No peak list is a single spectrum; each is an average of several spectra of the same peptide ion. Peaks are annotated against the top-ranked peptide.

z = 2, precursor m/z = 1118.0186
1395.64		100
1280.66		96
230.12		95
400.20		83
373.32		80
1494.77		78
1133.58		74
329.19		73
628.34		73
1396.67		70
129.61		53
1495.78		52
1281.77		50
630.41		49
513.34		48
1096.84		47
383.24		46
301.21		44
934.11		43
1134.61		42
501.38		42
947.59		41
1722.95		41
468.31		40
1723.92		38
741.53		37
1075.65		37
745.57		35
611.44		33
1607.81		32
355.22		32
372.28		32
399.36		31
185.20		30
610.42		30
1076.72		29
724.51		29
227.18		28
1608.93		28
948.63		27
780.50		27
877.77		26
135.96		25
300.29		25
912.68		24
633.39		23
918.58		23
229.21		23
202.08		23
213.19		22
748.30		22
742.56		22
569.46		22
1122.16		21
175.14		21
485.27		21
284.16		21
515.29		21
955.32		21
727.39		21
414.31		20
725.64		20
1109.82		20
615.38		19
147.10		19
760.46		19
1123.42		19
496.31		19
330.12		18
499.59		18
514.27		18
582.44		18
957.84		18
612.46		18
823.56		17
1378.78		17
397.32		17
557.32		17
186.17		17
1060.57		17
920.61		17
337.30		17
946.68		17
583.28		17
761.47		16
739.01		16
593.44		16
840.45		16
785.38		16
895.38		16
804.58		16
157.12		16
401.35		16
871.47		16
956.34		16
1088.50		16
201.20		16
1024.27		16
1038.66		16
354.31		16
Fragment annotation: y_1 147.10; a_2 202.08; b_2-NH3 213.19; b_2 230.12; a_3 301.21; b_3 329.19; a_4 372.28; y_3 373.32; b_4-NH3 383.24; b_4 400.20; b_4 iso1 401.35; a_5 485.27; b_5-NH3 496.31; y_4 501.38; b_5 513.34; b_5 iso1 514.27; b_6-H2O 610.42; b_6 628.34; y_5 630.41; b_7-NH3 724.51; y_6-H2O 727.39; b_7 741.53; b_7 iso1 742.56; y_6 745.57; y_14²⁺ 804.58; b_8-NH3 823.56; b_8 840.45; y_16²⁺ 918.58; y_8 947.59; y_8 iso1 948.63; y_10 1133.58; y_10 iso1 1134.61; y_11 1280.66; y_11 iso1 1281.77; y_12 1395.64; y_12 iso1 1396.67; y_13 1494.77; y_13 iso1 1495.78; y_14 1607.81; y_14 iso1 1608.93; y_15 1722.95; y_15 iso1 1723.92
Top candidate: NN(deam)VALDIVDFGESDDEKPEK (tentative); N(deam)NVALDIVDFGESDDEKPEK (tentative)
Too few site-determining ions to place the modification firmly.

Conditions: The origin of the sample is Zea mays. Fragmentation mode: HCD. Expect fragment mass errors of up to 0.5 m/z.